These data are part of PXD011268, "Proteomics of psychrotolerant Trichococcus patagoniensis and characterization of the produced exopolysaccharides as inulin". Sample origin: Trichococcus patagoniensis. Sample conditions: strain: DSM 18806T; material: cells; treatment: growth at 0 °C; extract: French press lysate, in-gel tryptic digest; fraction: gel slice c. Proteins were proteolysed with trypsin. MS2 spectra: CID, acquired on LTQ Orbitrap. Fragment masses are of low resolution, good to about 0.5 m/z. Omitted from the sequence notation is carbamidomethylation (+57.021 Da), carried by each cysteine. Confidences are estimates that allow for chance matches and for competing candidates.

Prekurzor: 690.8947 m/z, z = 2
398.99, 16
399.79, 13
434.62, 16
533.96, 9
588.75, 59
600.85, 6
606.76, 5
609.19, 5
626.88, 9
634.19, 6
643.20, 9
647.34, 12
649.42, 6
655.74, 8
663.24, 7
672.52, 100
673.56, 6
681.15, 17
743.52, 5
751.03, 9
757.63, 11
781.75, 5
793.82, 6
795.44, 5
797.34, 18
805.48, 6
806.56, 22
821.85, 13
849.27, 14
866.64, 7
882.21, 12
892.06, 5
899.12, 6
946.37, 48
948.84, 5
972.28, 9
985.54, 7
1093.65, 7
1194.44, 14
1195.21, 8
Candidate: VSTFPLEIIFSK (0.90)
Elemental formula: C67H105N13O18 | Bonds covered: 4 of 11 | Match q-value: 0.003 | Organism: Trichococcus patagoniensis | Order not shown by the fragments: V1-S2, L6-K12
Fragment assignments: 849.27 y7+; 946.37 y8+; 1093.65 y9+; 1194.44 y10+; 588.75 y10-H2O++